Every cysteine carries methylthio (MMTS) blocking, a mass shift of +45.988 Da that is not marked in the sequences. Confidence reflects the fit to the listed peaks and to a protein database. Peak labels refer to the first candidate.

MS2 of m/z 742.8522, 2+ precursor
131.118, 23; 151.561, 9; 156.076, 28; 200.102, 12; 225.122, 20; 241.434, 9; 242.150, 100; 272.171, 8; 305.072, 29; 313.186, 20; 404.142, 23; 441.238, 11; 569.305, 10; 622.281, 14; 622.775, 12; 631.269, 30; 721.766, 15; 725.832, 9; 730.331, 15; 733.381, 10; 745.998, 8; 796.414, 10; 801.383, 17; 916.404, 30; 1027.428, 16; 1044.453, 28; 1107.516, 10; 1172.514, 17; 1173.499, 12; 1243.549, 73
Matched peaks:
  242.15 b2
  1243.55 y11
  631.27 y5
  916.40 y8
  305.07 y2
  1044.45 y9
  156.08 y1
  404.14 y3
  313.19 b3
  225.12 b2-NH3
  801.38 y7
  1172.51 y10
  1027.43 y9-NH3
  730.33 y6
  622.28 y11^2
  200.10 int QA
  441.24 b4
  569.31 b5
Likeliest peptide: LQAQQDAVNIVCH (prob. 99%)
Mods: only the fixed ones
Elemental formula: C61H101N19O20S2
Precursor mass error: -0.9 ppm
Matched intensity: 79%
Cleavages seen: 10 of 12
From protein: 26S proteasome non-ATPase regulatory subunit 4 (PSMD4, P55036)
Protein positions: 26-38
Protein's organism: Homo sapiens
Measured neutral mass: 1483.690 Da

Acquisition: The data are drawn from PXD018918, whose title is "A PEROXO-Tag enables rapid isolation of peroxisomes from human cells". The sample is from Homo sapiens. Sample details: strain: HEK293T; material: whole-cell lysate; extract: none (whole-cell digest); pool: Control-PEROXO and HA-PEROXO cells combined, high pH fractionated. The protease here was trypsin. The peptides were measured on Q Exactive HF-X.